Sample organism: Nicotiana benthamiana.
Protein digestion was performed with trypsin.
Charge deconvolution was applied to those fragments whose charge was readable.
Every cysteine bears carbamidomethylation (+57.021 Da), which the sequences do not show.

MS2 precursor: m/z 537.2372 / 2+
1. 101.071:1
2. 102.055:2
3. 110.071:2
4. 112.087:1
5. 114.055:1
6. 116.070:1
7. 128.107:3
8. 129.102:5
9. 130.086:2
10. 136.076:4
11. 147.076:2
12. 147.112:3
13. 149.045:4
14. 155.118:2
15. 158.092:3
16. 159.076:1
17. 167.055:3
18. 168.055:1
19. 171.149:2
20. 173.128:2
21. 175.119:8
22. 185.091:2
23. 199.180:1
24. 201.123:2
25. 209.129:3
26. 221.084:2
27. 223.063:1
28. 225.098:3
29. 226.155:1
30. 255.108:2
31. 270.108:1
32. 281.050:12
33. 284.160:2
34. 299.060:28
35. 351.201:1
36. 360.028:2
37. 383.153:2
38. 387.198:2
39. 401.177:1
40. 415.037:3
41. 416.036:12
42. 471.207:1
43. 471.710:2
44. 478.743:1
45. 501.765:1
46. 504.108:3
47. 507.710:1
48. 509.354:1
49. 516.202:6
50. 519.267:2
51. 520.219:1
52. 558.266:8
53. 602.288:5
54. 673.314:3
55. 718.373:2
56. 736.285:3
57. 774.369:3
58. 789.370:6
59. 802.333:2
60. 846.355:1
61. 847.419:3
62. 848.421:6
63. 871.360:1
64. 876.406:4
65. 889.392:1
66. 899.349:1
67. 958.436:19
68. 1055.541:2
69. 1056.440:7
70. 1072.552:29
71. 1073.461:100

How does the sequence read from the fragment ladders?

Precursor at m/z 537.2372 and 2+, hence neutral mass 1072.460 Da.

Starting from water plus a proton (19.018), the y series reads from the C-terminus:
y1 175.119: +156.101 = R
y(n) 558.266: +383.147 = a gap, left open
y(n) 802.333: +244.067 = possibly D + E (order not shown)
y(n) 958.436: +156.103 = R
Last y ion to MH+: 115.03 = D

b ladder as read from the N-terminus, with a proton (1.007) as the base:
b(n) 401.177: +400.170 = a gap, left open
b(n) 516.202: +115.025 = D
b(n) 736.285: +220.083 = possibly G + Y (order not shown)
b(n) 899.349: +163.064 = Y
Last b -> MH+ - H2O (whole peptide): 156.11 = R

Given the precursor mass, the b ion at 401.177 and the y ion at 802.333 break bonds that are 129.04 apart: E

These singly charged ions give only part of the sequence: DRED{220.083}YR.

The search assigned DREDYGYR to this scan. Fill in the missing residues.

Gap 220.083 -> YG (220.085)
The whole peptide comes to 1072.457 Da, against 1072.460 measured.

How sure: high
Matched peaks: 175.119 [y1+], 558.266 [y4+], 802.333 [y6+], 958.436 [y7+], 401.177 [b3+], 516.202 [b4+], 736.285 [b6+], 899.349 [b7+], 158.092 [y1-NH3+], 471.207 [y7-NH3++], 255.108 [b2-NH3+], 871.360 [a7+], 1073.461 [precursor+], 102.055 [immonium E], 112.087 [immonium R-NH3], 136.076 [immonium Y]